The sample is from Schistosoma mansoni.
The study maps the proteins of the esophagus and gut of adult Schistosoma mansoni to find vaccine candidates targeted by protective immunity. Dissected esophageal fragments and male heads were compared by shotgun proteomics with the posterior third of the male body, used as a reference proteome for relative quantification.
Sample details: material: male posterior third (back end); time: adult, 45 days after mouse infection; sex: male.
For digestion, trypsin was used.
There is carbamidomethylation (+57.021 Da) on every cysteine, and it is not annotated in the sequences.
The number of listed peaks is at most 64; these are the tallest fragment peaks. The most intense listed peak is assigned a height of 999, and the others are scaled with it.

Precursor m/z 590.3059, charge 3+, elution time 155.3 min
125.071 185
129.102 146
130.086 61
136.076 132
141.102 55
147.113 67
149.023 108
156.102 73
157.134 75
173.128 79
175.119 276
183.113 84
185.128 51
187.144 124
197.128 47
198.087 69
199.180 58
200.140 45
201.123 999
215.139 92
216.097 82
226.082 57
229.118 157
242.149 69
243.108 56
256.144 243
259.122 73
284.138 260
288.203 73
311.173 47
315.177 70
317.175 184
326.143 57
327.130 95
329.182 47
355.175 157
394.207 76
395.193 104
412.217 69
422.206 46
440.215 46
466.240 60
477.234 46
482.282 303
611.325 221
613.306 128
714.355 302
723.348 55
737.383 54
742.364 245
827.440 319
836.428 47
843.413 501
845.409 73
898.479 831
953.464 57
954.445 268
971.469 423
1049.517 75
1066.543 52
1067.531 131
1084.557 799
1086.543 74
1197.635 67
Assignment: DIQNTILQTMEGHLR (prob. 0.99)
Modified residues: none
Monoisotopic mass: 1767.8938 Da
Bond coverage: 11 of 14
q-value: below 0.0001
Protein: Putative flotillin-2 (A0A3Q0KEA0)
Position in protein: 98-112
Protein's organism: Schistosoma mansoni
Precursor neutral mass: 1767.896 Da
Residues the ladder does not order: Q3-T5, G12-H13
Labelled peaks: 175.119 [y1+]; 288.203 [y2+]; 482.282 [y4+]; 611.325 [y5+]; 742.364 [y6+]; 843.413 [y7+]; 422.206 [y7++]; 971.469 [y8+]; 1084.557 [y9+]; 1197.635 [y10+]; 827.440 [y14++]; 229.118 [b2+]; 953.464 [y8-H2O+]; 954.445 [y8-NH3+]; 477.234 [y8-H2O++]; 1066.543 [y9-H2O+]; 1067.531 [y9-NH3+]; 201.123 [a2+]; 329.182 [a3+]; 187.144 [internal TI-CO]; 197.128 [internal TI-H2O]; 198.087 [internal NT-H2O]; 215.139 [internal TI]; 216.097 [internal NT]; 242.149 [internal IQ]; 243.108 [internal QN]